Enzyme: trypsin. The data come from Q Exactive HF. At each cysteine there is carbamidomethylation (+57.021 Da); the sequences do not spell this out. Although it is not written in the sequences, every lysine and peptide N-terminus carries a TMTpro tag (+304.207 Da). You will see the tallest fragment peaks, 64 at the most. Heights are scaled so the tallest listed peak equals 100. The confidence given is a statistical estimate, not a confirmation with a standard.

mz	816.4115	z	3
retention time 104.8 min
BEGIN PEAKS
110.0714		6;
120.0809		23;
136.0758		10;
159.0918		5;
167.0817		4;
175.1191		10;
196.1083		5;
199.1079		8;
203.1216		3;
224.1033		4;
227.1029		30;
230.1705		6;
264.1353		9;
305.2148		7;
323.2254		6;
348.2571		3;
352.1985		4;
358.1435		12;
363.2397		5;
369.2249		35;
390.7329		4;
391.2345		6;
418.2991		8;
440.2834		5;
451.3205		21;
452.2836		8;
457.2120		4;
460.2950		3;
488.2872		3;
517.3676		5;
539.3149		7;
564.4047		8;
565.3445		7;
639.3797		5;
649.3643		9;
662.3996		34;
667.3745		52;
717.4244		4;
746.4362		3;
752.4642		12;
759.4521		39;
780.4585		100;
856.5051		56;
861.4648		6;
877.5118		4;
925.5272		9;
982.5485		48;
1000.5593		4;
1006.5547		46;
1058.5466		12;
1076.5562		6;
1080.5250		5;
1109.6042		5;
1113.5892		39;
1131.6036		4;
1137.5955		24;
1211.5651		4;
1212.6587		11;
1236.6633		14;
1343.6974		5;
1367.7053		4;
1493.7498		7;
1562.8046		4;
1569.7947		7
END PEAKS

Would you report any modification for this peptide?
Yes. On the peptide: phosphorylation on S11.

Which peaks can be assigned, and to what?
y1 (175.1191), y3 (369.2249), y5 (565.3445), y6 (662.3996), y7 (759.4521), y8 (856.5051), y10 (1080.5250), y11 (1211.5651), b1 (452.2836), b2 (539.3149), b3 (667.3745), b4 (780.4585), b5 (877.5118), b6 (1006.5547), b7 (1137.5955), b8 (1236.6633), b9 (1367.7053), y3-NH3 (352.1985), y9-H3PO4 (925.5272), y10-H3PO4 (982.5485), y11-H3PO4 (1113.5892), y12-H3PO4 (1212.6587), y13-H3PO4 (1343.6974), y15-H3PO4 (1569.7947), b3-H2O (649.3643), b11-H3PO4 (1493.7498), a3 (639.3797), a4 (752.4642), a7 (1109.6042), internal PE-CO (199.1079), internal PE (227.1029), internal PEM (358.1435), internal PPPV (391.2345), internal PEMV (457.2120), internal PPPPV (488.2872), imm(F) (120.0809), cleaved tag (305.2148)

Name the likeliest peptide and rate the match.
* FSQLPEMVMGS[+79.9663]PPPPVPPR (very high)

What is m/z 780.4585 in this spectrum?
The peak at m/z 780.4585 is b4: the first 4 residues (FSQL), charge 1+.

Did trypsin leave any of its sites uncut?
No, none.

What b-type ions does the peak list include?
b1, b2, b3, b4, b5, b6, b7, b8 and b9.

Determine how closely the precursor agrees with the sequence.
That is an error of +0.5 ppm, since the calculated m/z is 816.4111.